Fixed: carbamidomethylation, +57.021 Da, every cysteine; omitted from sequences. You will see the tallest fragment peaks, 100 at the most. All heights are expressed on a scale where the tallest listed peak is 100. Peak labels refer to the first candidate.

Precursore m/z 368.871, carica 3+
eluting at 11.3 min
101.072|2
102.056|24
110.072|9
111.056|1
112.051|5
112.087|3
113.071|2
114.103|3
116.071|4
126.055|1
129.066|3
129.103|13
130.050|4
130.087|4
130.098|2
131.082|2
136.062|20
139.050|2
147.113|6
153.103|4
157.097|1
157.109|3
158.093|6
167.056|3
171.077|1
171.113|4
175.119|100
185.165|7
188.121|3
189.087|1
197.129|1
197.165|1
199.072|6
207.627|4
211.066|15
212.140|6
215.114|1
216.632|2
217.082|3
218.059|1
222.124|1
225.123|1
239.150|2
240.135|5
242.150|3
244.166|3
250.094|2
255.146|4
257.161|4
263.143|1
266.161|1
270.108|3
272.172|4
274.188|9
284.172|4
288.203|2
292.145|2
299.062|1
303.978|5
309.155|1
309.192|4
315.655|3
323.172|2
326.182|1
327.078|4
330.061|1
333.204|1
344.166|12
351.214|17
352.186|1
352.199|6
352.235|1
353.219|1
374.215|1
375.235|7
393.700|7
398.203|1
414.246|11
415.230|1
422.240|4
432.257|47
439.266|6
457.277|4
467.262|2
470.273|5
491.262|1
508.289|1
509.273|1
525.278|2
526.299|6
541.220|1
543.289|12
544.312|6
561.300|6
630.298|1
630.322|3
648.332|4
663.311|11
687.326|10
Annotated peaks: 175.119 y_1, 274.188 y_2, 375.235 y_3, 188.121 y_3(2+), 432.257 y_4, 216.632 y_4(2+), 561.300 y_5, 648.332 y_6, 257.161 b_2, 457.277 b_4, 544.312 b_5, 157.109 y_1-H2O, 158.093 y_1-NH3, 414.246 y_4-H2O, 415.230 y_4-NH3, 207.627 y_4-H2O(2+), 543.289 y_5-H2O, 630.322 y_6-H2O, 239.150 b_2-H2O, 240.135 b_2-NH3, 352.235 b_3-H2O, 353.219 b_3-NH3, 439.266 b_4-H2O, 526.299 b_5-H2O, 189.087 int. SE-CO, 199.072 int. SE-H2O, 217.082 int. SE, 242.150 int. QL, 101.072 immonium Q, 102.056 immonium E, 112.087 immonium R-NH3
Sequence: KQLSSEGTVR - secure, 99%
Modified residues: none; Chemical formula: C45H81N15O17; Monoisotopic mass: 1103.5935 Da; Share of listed intensity explained: 53%; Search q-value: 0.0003; Order not shown by the fragments: K1-Q2, L3-S4

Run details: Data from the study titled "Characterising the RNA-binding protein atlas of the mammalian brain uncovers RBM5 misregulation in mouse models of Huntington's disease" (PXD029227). The sample derives from Mus musculus. The peptides result from digestion with trypsin. The method of fragmentation was HCD.